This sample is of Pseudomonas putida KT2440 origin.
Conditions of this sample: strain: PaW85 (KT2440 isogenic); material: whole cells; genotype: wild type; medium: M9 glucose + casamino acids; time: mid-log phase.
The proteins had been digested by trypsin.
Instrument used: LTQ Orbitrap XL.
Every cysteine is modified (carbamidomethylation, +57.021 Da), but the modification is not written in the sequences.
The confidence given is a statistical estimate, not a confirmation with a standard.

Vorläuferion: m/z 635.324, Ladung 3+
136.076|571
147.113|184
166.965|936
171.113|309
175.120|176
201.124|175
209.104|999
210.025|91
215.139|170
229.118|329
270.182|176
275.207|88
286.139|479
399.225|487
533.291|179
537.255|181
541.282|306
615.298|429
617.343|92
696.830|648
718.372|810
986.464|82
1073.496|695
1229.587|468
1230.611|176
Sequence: LGVEIYGVSTDTHFTHK
Est. probability: 0.99
Mods: none; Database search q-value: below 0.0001; From protein: Alkyl hydroperoxide reductase C (ahpC, Q88K52); Protein positions: 64-80; Precursor neutral mass: 1902.950 Da
Fragment ions:
136.076  imm Y
147.113  y1
171.113  b2
201.124  VE-28 internal
229.118  VE internal
270.182  b3
286.139  GVE internal
399.225  b4
537.255  y9(2+)
615.298  y11(2+)
696.830  y12(2+)
986.464  y8
1073.496  y9
1229.587  y11